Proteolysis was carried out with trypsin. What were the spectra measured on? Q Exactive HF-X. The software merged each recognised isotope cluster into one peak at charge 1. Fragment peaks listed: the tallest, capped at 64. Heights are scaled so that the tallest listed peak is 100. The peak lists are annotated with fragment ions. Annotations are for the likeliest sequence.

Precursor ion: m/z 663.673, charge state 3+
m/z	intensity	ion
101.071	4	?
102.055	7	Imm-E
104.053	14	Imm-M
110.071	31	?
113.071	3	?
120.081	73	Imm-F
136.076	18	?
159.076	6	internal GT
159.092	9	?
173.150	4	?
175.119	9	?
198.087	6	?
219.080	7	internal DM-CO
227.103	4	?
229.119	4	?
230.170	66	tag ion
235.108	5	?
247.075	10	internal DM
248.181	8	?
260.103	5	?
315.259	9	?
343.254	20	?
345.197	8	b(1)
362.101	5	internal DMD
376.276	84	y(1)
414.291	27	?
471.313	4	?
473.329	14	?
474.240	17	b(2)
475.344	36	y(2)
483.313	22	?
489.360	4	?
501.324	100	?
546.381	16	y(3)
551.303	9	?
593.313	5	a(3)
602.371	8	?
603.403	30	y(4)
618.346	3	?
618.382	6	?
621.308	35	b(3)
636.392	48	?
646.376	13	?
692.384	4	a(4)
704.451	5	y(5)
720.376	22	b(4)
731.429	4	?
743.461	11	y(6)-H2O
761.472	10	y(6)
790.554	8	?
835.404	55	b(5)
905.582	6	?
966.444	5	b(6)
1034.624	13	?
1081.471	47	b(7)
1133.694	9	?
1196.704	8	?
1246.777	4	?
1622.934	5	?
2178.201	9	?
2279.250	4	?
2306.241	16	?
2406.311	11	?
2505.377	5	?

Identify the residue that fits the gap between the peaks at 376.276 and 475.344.
The gap amounts to 99.068; the matching residue is valine (V) at residue mass 99.068.

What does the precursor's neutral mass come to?
1987.997 Da, the result of (m/z minus 1.00728) times 3.

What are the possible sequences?
[+229.1629]-DEFVDMDFGTGAVK[+229.1629]
Confidence: confident
Runners-up: none found

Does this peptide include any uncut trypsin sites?
Missed sites: 0.